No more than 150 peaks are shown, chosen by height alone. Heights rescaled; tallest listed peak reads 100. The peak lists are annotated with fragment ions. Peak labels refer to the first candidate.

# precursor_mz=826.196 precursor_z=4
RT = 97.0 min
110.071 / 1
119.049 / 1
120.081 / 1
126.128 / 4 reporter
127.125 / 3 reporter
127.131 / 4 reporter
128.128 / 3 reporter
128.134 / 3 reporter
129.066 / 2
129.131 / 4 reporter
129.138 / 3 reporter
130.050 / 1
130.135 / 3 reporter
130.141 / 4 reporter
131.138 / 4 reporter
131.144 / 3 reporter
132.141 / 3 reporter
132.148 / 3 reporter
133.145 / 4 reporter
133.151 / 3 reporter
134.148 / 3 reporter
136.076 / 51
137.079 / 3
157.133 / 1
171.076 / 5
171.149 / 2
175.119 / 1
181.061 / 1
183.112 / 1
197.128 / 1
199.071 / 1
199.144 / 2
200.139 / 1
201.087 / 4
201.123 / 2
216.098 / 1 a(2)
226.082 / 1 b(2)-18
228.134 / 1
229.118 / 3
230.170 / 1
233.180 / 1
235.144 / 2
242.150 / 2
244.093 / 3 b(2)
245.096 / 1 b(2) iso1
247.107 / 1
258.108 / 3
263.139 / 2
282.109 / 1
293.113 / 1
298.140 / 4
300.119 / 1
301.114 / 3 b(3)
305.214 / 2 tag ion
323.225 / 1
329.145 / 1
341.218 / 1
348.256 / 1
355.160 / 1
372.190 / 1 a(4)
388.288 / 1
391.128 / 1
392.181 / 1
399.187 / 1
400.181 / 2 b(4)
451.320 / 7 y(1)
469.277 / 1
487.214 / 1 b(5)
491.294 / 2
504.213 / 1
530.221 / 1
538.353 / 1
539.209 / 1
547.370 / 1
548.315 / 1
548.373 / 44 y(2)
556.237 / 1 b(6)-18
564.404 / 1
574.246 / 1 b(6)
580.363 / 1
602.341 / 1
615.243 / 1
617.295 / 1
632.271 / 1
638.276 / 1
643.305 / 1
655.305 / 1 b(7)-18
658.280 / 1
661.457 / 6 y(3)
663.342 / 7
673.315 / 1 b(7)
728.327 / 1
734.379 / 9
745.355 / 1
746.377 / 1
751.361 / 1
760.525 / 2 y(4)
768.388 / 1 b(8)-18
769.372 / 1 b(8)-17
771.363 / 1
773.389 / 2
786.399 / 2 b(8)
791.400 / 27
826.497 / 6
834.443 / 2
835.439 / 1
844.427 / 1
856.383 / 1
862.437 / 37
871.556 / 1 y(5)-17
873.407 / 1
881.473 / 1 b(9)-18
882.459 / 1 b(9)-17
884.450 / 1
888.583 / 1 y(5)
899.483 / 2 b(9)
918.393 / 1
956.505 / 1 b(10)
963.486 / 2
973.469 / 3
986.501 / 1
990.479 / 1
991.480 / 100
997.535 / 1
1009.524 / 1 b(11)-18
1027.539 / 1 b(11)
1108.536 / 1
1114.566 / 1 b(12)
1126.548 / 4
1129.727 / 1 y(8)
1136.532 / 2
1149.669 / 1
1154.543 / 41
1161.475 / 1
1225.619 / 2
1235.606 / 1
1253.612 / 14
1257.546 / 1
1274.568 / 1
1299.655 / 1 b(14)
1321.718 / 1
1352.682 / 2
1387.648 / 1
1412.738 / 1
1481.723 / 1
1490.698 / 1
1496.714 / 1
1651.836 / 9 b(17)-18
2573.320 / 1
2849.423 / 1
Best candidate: NEGVSSVLLGASNAEQLM(+15.99)ENIGAIQVLPK(+304.21) - probable, 90%
Molecular formula: C136[13C]7H242N36[15N]2O48S | Calculated monoisotopic mass: 3300.7560 Da | Intensity explained: 28% | Cleavages seen: 18 of 28 | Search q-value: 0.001 | Species: Rattus norvegicus | Precursor neutral mass: 3300.755 Da

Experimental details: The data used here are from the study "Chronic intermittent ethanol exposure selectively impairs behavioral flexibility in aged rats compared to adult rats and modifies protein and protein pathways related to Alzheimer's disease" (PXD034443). The analysed material came from Rattus norvegicus. Conditions of this sample: material: hippocampus; time: young adult (8 weeks old at start); tmt mix: ethanol gavage and water gavage rats; fraction: 24. Digestion enzyme: trypsin. Instrument for these spectra: Q Exactive HF.